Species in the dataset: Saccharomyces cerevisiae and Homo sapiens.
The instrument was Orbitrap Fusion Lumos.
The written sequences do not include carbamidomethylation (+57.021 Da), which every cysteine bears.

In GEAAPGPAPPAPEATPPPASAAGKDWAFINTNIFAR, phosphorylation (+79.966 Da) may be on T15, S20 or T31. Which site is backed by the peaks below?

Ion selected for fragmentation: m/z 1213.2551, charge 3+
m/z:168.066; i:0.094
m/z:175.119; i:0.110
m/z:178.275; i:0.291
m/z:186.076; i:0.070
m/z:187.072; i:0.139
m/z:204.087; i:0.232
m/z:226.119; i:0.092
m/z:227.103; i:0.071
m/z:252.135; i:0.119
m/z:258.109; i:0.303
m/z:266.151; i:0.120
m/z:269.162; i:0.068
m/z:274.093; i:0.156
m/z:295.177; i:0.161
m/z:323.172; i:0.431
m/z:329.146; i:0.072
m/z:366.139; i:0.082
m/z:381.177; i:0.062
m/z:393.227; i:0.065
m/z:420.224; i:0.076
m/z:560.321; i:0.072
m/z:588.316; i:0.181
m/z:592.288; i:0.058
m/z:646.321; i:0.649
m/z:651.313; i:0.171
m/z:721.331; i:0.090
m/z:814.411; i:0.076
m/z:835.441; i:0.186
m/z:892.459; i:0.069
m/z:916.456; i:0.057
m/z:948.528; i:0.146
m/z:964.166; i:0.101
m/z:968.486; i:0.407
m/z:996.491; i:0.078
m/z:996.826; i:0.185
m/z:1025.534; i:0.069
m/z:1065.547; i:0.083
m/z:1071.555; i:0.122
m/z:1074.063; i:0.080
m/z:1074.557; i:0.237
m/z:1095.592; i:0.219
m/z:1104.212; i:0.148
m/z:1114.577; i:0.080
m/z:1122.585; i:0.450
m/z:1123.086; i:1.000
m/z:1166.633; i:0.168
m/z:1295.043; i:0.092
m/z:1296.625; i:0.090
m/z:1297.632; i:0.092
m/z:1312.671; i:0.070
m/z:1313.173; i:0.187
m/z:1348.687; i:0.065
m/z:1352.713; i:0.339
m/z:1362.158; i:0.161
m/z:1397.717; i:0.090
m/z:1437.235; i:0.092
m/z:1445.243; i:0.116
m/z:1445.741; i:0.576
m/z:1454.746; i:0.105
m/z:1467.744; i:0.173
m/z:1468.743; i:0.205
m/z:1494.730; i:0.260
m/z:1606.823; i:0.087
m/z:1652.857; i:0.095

y19 2+ at 1025.534, y20 2+ at 1074.063 and y21 2+ at 1122.585: consistent with T15, not with S20. The ion evidence from y9 at 1095.592, y21 2+ at 1122.585 and y11 at 1352.713 matches a modified T15 and not a modification on T31. Result: site T15, GEAAPGPAPPAPEAT[Phospho]PPPASAAGKDWAFINTNIFAR.

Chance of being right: 99%
Fragment assignments: 175.119 -> y1 | 187.072 -> b2 | 226.119 -> internal-APG | 227.103 -> internal-PE | 252.135 -> internal-PGP | 258.109 -> b3 | 266.151 -> internal-PAP | 323.172 -> internal-APGP | 329.146 -> b4 | 393.227 -> y3 | 420.224 -> internal-PGPAP | 651.313 -> b8 | 835.441 -> y7 | 916.456 -> b11 | 948.528 -> y8 | 968.486 -> y18-NH3 2+ | 1025.534 -> y19 2+ | 1065.547 -> y20-NH3 2+ | 1074.063 -> y20 2+ | 1095.592 -> y9 | 1122.585 -> y21 2+ | 1123.086 -> y21 2+ 13C | 1166.633 -> y10 | 1296.625 -> b15-H3PO4 | 1297.632 -> b15-H3PO4 13C | 1312.671 -> y25-H3PO4 2+ | 1313.173 -> y25-H3PO4 2+ 13C | 1352.713 -> y11 | 1445.243 -> y28-H3PO4 2+ | 1467.744 -> y12 | 1468.743 -> y12 13C | 1652.857 -> y14